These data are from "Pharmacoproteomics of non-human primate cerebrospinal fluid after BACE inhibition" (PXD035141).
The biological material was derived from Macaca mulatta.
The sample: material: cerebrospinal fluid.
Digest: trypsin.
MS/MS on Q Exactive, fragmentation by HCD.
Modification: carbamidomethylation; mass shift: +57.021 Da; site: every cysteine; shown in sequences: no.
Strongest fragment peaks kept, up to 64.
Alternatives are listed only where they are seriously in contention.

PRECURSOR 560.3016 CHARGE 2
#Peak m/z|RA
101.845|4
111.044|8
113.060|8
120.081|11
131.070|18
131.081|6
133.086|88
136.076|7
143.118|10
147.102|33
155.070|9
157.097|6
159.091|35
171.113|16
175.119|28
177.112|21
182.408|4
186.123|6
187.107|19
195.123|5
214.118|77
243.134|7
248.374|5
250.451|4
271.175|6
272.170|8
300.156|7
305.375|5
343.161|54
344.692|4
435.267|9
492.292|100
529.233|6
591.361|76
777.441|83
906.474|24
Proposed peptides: {"(carb)-GLEWVGFIR": "90%"}
Elemental formula: C53H78N14O13
Monoisotopic mass: 1118.5873 Da
Precursor error: +1.2 ppm
Intensity explained: 64%
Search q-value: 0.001
Observed mass: 1118.589 Da
Fragment ions:
y1	175.119
y3	435.267
y4	492.292
y5	591.361
y6	777.441
y7	906.474
b2	214.118
b3	343.161
b4	529.233
y2-NH3	271.175
a2	186.123
internal VG	157.097
internal LE	243.134
Imm-F	120.081
Imm-W	159.091